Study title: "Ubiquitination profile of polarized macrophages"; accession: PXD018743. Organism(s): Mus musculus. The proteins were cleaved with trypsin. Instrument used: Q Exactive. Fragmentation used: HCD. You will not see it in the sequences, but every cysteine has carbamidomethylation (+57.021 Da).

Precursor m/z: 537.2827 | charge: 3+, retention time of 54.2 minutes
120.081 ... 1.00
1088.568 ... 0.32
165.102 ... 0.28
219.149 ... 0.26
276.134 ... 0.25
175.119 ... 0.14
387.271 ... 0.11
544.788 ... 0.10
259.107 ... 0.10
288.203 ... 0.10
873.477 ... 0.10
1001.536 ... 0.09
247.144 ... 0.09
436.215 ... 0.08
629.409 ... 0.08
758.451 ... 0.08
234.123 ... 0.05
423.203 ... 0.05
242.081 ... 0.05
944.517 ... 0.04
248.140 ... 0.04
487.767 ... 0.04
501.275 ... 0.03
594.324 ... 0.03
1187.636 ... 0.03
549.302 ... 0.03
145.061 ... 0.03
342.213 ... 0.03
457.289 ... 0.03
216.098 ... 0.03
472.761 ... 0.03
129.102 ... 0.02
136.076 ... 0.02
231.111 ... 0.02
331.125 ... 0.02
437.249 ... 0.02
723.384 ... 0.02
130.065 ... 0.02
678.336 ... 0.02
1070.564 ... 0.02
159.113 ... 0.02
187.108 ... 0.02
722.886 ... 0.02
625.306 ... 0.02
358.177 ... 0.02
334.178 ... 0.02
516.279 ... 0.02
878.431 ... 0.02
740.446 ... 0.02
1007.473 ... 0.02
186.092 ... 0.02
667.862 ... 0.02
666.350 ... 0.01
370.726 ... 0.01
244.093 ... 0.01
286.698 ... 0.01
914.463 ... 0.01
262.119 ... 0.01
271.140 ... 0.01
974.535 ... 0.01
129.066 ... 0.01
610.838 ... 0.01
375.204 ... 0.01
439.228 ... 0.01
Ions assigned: immonium F at 120.081; int GA at 129.066; int SG at 145.061; int VS-CO at 159.113; y1 at 175.119; int VS at 187.108; int SGA at 216.098; int FV-CO at 219.149; int GAD at 244.093; int FV at 247.144; a2 at 248.140; b2-NH3 at 259.107; b2 at 276.134; y2 at 288.203; int SGAD at 331.125; int FVS at 334.178; int K[GG]V at 342.213; y5-H2O++ at 370.726; int QFV at 375.204; y3 at 387.271; b3 at 423.203; y7++ at 472.761; y8++ at 501.275; y9++ at 544.788; y10++ at 594.324; y4 at 629.409; y11++ at 667.862; y12-H2O++ at 722.886; y12-H2O++ isotope at 723.384; y5-H2O at 740.446; y5 at 758.451; y6 at 873.477; y7 at 944.517; y8 at 1001.536; y9-H2O at 1070.564; y9 at 1088.568; y10 at 1187.636
Plausible peptides:
1. FQFVSGADEK[GG]VLR	99%
Modifications: a diglycine remnant of ubiquitin on K10 | Calculated monoisotopic mass: 1608.8260 Da | Error: +0.2 ppm | Backbone bonds with an ion: 11 of 12 | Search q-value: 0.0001 | From protein: Elongator complex protein 2 (Elp2, Q91WG4) | Taxon: Mus musculus | Neutral mass: 1608.826 Da | Residues the ladder does not order: F1-Q2